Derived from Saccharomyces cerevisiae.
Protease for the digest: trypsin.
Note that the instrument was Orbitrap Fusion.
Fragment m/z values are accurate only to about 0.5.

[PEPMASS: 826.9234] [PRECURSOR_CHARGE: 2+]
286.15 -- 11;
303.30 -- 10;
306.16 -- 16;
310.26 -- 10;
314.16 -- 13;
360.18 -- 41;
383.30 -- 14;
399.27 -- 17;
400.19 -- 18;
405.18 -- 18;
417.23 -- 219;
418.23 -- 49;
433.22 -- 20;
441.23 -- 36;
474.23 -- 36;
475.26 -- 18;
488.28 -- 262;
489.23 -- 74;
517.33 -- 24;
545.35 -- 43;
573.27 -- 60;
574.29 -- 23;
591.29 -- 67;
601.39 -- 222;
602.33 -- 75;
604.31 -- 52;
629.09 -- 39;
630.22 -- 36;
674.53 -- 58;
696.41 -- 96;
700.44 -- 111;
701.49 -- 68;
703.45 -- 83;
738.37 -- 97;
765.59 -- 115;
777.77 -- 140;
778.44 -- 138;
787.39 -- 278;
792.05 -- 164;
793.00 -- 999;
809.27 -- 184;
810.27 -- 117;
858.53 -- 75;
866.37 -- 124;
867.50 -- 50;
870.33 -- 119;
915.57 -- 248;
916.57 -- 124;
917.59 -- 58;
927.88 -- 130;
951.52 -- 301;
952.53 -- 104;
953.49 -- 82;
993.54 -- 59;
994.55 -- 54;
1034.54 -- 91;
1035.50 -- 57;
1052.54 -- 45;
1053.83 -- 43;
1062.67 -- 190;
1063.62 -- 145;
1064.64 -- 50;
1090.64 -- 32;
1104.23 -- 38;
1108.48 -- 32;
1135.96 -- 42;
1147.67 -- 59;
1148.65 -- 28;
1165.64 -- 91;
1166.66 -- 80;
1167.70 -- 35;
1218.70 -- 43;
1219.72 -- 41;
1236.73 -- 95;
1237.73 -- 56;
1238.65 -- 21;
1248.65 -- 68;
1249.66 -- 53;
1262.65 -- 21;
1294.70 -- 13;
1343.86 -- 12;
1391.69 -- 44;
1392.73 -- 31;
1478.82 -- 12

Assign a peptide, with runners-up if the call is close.
SAFVE[+57.0215]FGASVIAGGQR (prob. 0.90)

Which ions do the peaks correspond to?
787.39: y8
488.28: y5
915.57: y10
601.39: y6
417.23: y4
1062.67: y11
1063.62: y11 13C
916.57: y10 13C
866.37: b8
700.44: y7
738.37: b6
1236.73: b12
1165.64: b11
1034.54: b10-H2O
953.49: b9
1166.66: b11 13C
602.33: y6 13C
858.53: y9
489.23: y5 13C
1248.65: y12
591.29: b5
573.27: b5-H2O
1147.67: b11-H2O
674.53: y13²⁺
1035.50: b10-H2O 13C
1237.73: b12 13C
1249.66: y12 13C
867.50: b8 13C
418.23: y4 13C
1052.54: b10
1218.70: b12-H2O
360.18: y3
1219.72: b12-H2O 13C
1148.65: b11-H2O 13C
400.19: y4-NH3
399.27: y4-H2O
306.16: b3
1478.82: b15
286.15: y2-NH3
303.30: y2

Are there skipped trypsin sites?
None were missed.

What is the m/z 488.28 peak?
Identity of m/z 488.28: y5 - the last 5 residues (AGGQR), charge 1+.

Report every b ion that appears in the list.
b3, b5, b6, b8, b9, b10, b11, b12 and b15.